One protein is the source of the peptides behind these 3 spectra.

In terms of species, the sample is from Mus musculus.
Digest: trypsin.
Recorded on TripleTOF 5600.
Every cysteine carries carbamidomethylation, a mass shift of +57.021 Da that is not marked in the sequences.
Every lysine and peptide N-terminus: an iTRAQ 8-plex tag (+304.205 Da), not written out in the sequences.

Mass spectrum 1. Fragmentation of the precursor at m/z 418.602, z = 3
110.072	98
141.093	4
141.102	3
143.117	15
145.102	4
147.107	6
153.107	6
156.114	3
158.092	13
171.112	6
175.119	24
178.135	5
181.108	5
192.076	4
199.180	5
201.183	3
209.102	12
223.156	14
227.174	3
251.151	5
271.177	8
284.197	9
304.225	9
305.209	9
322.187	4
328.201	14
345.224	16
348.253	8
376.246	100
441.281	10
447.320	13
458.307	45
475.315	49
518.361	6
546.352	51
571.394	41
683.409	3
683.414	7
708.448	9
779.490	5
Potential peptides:
  AVAHILGIR | confident, 99%
Labelled peaks:
175.119  y1
345.224  y3
458.307  y4
571.394  y5
708.448  y6
779.490  y7
376.246  b1
475.315  b2
546.352  b3
683.414  b4
158.092  y1-NH3
271.177  y2-NH3
328.201  y3-NH3
441.281  y4-NH3
348.253  a1
447.320  a2
518.361  a3
143.117  int VA-CO
171.112  int VA
181.108  int AH-CO
199.180  int IL-CO
209.102  int AH
223.156  int HI-CO
227.174  int IL
251.151  int HI
284.197  int ILG
322.187  int AHI
110.072  Imm-H

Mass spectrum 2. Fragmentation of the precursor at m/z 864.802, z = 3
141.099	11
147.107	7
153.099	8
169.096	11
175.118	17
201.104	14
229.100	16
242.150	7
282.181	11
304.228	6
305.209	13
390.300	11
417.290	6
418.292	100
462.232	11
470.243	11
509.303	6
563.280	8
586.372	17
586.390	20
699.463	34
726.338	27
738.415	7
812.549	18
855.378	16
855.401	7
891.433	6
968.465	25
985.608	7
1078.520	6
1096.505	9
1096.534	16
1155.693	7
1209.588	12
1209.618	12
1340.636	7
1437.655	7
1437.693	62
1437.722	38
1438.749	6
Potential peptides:
  IPALLNTQPMLQLEYTATDR | confident, 99%
Labelled peaks:
175.118  y1
462.232  y4
563.280  y5
726.338  y6
855.378  y7
968.465  y8
1096.534  y9
1209.618  y10
1340.636  y11
1437.693  y12
418.292  b1
586.390  b3
699.463  b4
812.549  b5
1155.693  b8
1078.520  y9-H2O
390.300  a1
169.096  int PA
201.104  int PM-CO
229.100  int PM
242.150  int LQ
282.181  int PAL
470.243  int QPML
509.303  int PALLN
305.209  tag ion

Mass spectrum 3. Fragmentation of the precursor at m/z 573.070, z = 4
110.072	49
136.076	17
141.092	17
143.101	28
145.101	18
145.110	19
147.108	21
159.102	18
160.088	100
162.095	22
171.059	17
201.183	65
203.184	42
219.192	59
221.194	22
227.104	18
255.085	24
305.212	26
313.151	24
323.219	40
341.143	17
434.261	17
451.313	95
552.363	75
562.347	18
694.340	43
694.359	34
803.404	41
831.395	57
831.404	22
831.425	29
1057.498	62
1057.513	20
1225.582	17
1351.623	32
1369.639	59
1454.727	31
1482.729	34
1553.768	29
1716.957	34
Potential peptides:
  SNMGHPEPASGLAALTK | confident, 99%
Labelled peaks:
451.313  y1
552.363  y2
694.340  b4
831.404  b5
1057.498  b7
1225.582  b9
1369.639  b11
1482.729  b12
1553.768  b13
1351.623  b11-H2O
803.404  a5
1454.727  a12
313.151  int PASG
110.072  Imm-H
305.212  tag ion

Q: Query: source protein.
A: Fatty acid synthase (Fasn, P19096).